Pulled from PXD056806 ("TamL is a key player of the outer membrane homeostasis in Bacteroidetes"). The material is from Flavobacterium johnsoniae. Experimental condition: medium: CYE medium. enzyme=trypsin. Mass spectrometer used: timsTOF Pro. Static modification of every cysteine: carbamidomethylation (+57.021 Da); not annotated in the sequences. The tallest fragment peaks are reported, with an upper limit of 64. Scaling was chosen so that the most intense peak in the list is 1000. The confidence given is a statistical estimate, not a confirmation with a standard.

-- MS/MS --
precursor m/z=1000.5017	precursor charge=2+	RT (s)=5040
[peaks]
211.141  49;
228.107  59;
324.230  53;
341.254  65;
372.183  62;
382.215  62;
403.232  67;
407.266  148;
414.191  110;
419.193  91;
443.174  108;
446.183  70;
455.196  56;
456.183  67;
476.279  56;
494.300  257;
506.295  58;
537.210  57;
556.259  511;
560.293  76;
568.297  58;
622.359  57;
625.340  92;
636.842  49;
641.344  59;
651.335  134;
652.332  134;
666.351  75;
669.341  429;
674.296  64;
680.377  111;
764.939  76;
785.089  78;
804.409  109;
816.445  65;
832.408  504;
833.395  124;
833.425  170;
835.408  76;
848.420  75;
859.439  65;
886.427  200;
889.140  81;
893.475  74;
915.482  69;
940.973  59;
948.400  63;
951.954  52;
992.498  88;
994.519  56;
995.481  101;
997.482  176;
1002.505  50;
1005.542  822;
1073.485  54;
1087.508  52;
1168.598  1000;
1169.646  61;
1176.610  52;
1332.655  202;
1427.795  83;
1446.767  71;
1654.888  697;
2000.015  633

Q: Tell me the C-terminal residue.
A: Lysine, written K.

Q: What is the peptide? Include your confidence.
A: TDEPLLYYPLDSWFIK
P(correct): 98%
Next best: none

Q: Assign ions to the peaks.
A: 407.266: y3; 680.377: y5; 1005.542: y8; 1168.598: y9; 1654.888: y13; 443.174: b4; 556.259: b5; 669.341: b6; 832.408: b7; 995.481: b8; 940.973: y15-H2O++; 651.335: b6-H2O; 804.409: a7; 2000.015: p; 324.230: internal PLL